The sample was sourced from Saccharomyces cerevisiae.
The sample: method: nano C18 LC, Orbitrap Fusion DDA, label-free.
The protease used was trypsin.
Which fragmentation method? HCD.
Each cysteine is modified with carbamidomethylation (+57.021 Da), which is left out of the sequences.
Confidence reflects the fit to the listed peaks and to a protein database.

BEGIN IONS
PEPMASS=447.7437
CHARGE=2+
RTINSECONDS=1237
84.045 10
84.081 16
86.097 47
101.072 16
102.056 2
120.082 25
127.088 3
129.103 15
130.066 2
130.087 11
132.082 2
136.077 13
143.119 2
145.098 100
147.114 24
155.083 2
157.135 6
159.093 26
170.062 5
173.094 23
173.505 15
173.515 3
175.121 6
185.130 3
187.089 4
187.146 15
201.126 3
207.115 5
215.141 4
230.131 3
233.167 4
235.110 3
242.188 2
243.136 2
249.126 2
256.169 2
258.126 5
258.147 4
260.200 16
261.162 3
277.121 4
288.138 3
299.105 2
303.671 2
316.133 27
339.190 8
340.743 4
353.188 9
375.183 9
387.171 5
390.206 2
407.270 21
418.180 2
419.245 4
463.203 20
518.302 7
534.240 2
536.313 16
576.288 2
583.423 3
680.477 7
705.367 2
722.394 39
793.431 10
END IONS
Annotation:
147.114  y1 +K
260.200  y2 +L
407.270  y3 +F
536.313  y4 +E
722.394  y5 +W
793.431  y6 +A
173.094  b2 +TA
129.103  y1-H2O
130.087  y1-NH3
242.188  y2-H2O
518.302  y4-H2O
705.367  y5-NH3
353.188  y5-NH3²⁺
155.083  b2-H2O
145.098  a2
230.131  int. AW-CO
233.167  int. FL-CO
249.126  int. EF-CO
258.126  int. AW
261.162  int. FL
277.121  int. EF
288.138  int. WE-CO
316.133  int. WE
387.171  int. AWE
390.206  int. EFL
463.203  int. WEF
534.240  int. AWEF
576.288  int. WEFL
84.045  E-H2O immonium
84.081  K-NH3 immonium
86.097  L/I immonium
102.056  E immonium
120.082  F immonium
159.093  W immonium
Interpretation: TAWEFLK
How sure: confident
Elemental formula: C44H63N9O11
Mass error: +9.1 ppm
Intensity explained: 76%
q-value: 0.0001
Measured neutral mass: 893.473 Da